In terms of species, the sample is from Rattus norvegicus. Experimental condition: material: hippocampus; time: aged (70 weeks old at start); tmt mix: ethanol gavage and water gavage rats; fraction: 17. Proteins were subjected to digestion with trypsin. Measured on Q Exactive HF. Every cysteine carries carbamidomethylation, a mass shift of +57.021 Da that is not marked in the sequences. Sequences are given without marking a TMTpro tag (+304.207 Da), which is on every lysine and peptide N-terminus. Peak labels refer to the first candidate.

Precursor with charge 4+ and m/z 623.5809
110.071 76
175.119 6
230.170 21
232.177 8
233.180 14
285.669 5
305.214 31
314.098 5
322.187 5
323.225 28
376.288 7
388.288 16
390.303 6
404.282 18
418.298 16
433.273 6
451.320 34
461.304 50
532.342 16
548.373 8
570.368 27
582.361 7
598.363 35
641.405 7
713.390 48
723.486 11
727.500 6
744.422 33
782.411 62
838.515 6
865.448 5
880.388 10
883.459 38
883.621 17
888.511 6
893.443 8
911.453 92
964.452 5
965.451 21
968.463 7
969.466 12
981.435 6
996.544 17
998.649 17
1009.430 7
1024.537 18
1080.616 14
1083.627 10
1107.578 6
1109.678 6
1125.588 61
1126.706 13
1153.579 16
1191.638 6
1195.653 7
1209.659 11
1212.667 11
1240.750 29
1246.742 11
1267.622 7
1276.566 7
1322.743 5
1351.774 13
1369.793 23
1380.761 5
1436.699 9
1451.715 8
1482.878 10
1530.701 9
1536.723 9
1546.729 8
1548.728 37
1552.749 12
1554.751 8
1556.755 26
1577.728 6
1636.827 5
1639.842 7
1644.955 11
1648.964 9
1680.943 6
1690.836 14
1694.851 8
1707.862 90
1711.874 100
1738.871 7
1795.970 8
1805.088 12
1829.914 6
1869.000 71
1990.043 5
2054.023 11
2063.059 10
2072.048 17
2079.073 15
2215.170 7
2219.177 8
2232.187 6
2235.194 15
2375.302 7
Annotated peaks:
y1+ 451.320
y2+ 883.621
y3+ 998.649
y4+ 1126.706
y5+ 1240.750
y6+ 1369.793
y7+ 1482.878
b1+ 404.282
b2+ 461.304
b3+ 598.363
b4+ 713.390
b5+ 880.388
b6+ 1009.430
y4-NH3+ 1109.678
y6-H2O+ 1351.774
y9-H3PO4+ 1680.943
y10-H3PO4+ 1795.970
y12-H3PO4+ 1990.043
b5-H3PO4+ 782.411
b6-H3PO4+ 911.453
b7-H3PO4+ 1024.537
b8-H3PO4+ 1153.579
b9-H3PO4+ 1267.622
a1+ 376.288
a3+ 570.368
a6+ 981.435
immonium H 110.071
intact tag 305.214
ID: VGHDS[+79.9663]ELENQDKK (very strong)
Modifications: phosphorylation on S5 | Share of listed intensity explained: 39% | Bond coverage: 12 of 12 | Precursor neutral mass: 2490.294 Da | Order not fixed by the main ion series: none